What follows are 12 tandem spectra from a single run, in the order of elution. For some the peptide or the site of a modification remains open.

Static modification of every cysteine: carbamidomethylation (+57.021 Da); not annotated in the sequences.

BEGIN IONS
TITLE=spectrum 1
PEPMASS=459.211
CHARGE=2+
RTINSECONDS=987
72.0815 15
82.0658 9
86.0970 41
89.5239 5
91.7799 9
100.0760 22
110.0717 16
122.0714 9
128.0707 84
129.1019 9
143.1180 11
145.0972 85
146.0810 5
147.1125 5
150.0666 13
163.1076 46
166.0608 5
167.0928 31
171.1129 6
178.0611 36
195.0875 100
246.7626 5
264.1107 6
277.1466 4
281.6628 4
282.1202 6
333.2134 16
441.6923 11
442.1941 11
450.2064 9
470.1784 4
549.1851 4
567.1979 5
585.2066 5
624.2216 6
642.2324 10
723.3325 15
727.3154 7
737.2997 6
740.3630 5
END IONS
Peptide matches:
1. GHSGM(+15.99)DGLK (prob. 30%)
Annotated peaks: y1 +K at 147.1125, y7 at 723.3325, b2 +GH at 195.0875, b3 +S at 282.1202, y1-H2O at 129.1019, b3-H2O at 264.1107, a2 at 167.0928, prec-H2O^2 at 450.2064, imm L/I at 86.0970, imm H at 110.0717

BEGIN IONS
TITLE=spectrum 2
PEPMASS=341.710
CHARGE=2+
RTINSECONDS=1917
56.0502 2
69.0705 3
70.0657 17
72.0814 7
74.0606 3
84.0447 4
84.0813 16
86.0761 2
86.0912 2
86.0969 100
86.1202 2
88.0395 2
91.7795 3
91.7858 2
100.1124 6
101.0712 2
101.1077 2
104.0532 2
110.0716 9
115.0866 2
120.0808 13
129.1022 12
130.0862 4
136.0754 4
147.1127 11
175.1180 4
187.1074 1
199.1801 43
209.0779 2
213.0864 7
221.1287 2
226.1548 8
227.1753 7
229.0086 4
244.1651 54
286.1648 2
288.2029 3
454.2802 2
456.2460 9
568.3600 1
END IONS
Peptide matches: not identified

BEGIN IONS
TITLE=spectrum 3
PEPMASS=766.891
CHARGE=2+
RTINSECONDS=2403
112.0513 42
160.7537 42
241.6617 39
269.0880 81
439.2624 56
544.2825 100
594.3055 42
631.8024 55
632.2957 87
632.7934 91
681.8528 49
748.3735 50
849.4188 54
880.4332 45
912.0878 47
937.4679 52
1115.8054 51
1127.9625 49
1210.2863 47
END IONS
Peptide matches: no peptide assigned

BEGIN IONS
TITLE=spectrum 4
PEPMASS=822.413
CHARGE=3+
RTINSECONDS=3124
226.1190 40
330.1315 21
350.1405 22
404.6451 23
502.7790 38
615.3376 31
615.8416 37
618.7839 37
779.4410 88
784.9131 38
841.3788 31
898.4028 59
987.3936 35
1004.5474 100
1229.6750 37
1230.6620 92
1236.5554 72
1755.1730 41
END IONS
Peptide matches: unassigned

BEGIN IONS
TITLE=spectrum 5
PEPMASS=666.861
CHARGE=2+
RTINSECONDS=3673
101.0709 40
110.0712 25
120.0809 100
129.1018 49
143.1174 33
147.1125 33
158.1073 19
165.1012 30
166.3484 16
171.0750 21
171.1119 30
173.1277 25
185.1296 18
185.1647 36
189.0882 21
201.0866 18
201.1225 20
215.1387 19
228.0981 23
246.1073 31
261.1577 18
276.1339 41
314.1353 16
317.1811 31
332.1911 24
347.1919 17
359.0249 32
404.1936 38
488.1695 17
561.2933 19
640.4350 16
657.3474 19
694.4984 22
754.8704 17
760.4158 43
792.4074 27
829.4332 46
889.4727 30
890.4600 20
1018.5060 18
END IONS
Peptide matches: no peptide assigned

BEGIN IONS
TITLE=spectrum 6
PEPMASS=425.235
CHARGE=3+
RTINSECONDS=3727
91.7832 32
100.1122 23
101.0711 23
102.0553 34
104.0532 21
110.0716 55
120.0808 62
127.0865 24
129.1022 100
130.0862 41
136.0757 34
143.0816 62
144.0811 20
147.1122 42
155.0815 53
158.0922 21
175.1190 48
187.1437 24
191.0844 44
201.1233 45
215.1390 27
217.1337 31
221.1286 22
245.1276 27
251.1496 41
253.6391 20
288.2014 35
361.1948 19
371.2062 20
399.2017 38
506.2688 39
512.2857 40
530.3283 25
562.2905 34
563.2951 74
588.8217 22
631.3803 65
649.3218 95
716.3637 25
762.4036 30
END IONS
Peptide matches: no reliable match

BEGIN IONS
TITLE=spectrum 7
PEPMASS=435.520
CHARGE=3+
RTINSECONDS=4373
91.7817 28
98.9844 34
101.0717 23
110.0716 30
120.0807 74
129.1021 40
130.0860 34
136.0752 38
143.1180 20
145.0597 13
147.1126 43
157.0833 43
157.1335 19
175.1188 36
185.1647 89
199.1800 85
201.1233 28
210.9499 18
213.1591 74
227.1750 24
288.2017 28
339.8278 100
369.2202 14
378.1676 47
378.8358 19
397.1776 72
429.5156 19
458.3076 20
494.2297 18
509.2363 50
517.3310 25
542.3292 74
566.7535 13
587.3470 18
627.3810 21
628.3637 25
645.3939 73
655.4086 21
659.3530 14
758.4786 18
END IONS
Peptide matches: no reliable match

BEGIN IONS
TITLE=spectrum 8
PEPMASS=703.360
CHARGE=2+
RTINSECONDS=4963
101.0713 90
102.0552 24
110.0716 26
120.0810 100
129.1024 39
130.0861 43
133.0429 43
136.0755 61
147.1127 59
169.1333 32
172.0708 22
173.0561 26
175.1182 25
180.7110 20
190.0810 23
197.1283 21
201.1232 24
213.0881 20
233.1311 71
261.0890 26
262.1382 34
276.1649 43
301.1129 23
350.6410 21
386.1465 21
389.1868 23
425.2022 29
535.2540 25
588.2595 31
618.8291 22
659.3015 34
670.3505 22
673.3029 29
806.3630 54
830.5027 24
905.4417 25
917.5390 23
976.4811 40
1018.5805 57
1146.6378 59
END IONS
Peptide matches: unassigned

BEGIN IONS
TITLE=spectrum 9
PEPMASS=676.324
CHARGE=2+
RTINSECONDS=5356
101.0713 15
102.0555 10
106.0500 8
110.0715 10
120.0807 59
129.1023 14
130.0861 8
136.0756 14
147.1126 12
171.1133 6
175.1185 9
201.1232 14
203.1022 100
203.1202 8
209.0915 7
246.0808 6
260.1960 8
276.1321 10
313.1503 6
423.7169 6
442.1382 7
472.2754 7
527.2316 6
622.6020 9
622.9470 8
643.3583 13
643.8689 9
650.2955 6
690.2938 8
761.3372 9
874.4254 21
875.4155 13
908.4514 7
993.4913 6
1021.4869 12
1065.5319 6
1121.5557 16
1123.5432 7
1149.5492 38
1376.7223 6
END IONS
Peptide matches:
1. TEAEMKASEDLK (prob. 70%)
Annotated peaks: y1 +K at 147.1126, y2 +L at 260.1960, y10 at 1121.5557, b7 at 761.3372, y1-H2O at 129.1023, y1-NH3 at 130.0861, a2 at 203.1022, imm E at 102.0555

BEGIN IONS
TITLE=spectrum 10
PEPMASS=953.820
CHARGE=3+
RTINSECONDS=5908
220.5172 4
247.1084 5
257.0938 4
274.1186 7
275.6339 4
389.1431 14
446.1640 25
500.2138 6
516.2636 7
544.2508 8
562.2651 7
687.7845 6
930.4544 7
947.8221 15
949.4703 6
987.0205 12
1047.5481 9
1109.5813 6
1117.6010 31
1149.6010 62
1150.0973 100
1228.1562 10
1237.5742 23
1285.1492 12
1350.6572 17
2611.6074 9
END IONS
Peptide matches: unknown

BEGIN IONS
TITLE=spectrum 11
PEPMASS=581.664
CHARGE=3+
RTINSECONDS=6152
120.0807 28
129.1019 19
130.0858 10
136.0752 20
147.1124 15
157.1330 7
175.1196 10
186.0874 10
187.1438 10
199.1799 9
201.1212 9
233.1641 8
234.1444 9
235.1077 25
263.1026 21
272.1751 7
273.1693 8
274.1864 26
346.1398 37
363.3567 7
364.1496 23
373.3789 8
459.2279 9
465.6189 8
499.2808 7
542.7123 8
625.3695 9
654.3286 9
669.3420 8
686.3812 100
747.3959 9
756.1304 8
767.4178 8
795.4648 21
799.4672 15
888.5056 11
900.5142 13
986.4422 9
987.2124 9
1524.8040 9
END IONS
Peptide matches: none found

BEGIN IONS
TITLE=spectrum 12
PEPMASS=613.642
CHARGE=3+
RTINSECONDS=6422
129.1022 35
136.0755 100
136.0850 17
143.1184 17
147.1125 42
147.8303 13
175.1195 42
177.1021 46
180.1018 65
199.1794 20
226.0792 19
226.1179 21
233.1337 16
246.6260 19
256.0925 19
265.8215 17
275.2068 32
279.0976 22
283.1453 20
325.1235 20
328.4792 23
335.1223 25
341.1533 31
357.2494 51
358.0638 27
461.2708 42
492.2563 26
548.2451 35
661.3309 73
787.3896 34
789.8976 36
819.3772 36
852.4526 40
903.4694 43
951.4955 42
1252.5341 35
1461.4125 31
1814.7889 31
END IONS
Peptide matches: none found

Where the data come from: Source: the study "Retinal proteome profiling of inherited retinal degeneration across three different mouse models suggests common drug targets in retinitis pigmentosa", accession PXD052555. The analysed material came from Mus musculus. The sample: material: retina; genotype: Pde6b rd10 homozygous; health: retinitis pigmentosa model; time: postnatal day 38; setting: dark rearing to postnatal day 28, then cyclic light rearing for 9 days; sex: female. Protease for the digest: trypsin. Fragmentation was carried out by HCD, with Q Exactive as the instrument.